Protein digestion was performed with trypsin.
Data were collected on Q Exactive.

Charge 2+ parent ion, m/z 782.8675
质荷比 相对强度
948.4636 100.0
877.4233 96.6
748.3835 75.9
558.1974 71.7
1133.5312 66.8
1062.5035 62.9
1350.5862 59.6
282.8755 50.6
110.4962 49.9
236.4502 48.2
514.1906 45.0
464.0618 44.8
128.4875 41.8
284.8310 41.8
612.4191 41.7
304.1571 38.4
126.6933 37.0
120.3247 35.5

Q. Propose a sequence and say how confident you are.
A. LTGC[Carbamidomethyl]ANAEELTTER
Est. probability: 99%

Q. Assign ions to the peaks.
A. 304.1571 y2; 748.3835 y6; 877.4233 y7; 948.4636 y8; 1062.5035 y9; 1133.5312 y10; 1350.5862 y12

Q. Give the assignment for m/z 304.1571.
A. The m/z 304.1571 peak is y2, meaning the last 2 residues (ER), charge 1+.